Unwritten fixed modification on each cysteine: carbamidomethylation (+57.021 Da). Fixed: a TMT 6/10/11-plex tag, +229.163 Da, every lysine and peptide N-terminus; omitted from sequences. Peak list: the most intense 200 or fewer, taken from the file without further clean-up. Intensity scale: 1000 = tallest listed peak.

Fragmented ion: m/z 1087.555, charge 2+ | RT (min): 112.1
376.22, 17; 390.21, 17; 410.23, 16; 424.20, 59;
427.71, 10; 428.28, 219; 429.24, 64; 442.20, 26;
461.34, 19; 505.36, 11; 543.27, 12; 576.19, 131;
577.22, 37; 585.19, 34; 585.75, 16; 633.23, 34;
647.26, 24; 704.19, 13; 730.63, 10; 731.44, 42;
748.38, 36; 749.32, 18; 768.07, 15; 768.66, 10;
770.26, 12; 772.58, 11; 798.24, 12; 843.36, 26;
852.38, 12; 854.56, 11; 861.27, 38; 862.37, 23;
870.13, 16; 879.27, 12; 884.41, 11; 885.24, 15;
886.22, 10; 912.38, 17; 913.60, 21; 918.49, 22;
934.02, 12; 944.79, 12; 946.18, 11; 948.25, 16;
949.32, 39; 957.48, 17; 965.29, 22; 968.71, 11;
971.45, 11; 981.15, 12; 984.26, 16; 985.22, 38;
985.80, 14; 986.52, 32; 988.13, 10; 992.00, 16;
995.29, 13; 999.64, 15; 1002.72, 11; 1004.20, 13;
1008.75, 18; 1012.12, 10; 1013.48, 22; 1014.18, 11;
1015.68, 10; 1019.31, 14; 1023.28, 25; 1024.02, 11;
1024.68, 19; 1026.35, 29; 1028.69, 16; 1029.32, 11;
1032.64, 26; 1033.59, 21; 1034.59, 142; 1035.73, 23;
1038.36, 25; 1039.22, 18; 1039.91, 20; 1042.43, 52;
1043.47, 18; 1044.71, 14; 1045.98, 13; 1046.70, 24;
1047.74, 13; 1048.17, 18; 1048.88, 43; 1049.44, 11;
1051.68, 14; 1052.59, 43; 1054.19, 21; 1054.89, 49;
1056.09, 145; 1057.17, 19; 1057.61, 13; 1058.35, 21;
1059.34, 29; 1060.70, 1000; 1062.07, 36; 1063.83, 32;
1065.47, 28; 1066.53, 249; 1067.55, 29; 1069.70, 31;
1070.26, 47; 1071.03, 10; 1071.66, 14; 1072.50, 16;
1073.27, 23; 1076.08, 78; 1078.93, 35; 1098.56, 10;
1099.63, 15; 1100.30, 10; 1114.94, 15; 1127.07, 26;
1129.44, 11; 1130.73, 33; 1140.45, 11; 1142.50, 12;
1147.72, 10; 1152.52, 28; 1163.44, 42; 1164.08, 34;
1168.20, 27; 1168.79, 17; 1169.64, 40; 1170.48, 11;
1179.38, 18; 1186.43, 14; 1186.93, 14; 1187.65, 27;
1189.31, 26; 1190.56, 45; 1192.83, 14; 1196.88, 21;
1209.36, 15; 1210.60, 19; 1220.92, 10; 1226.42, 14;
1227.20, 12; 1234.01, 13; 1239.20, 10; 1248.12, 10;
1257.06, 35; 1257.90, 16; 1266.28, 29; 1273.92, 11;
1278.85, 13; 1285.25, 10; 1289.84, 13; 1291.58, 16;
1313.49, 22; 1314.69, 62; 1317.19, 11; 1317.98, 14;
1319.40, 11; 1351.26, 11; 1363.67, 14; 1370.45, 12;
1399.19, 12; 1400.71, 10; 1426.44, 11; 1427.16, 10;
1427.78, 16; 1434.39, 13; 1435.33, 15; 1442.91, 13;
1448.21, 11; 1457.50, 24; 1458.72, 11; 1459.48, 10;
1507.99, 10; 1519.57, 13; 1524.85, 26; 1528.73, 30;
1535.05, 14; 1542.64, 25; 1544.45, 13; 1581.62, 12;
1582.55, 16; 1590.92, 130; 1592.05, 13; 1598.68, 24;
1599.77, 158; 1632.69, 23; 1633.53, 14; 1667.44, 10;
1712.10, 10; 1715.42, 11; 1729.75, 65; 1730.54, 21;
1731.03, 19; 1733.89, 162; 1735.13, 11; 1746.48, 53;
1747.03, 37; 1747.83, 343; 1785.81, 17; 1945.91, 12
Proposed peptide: CADATLSQITNNIDPVGR, probability 70%
What each peak is: 428.28 = y4; 429.24 = y4 13C; 576.19 = b3; 577.22 = b3 13C; 647.26 = b4; 843.36 = b6-H2O; 861.27 = b6; 862.37 = b6 13C; 985.22 = y9; 1058.35 = b8-H2O; 1059.34 = b8-NH3; 1189.31 = b9; 1313.49 = y12; 1598.68 = y15; 1729.75 = b14-NH3; 1746.48 = b14

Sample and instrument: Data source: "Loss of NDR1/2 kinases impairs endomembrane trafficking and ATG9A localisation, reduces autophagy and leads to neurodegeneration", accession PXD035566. Sample from Mus musculus. Sample details: strain: C57BL/6J background; material: hippocampus; time: postnatal day 20; extract: total proteome (phospho-enrichment flow-through), high-pH reversed-phase fraction; tmt mix: 5 control and 5 Ndr1/2 double knockout hippocampi; fraction: high-pH fraction 4. Cleaved with trypsin. Instrument = Orbitrap Eclipse; fragmentation = CID. Fragment masses are of low resolution, good to about 0.5 m/z.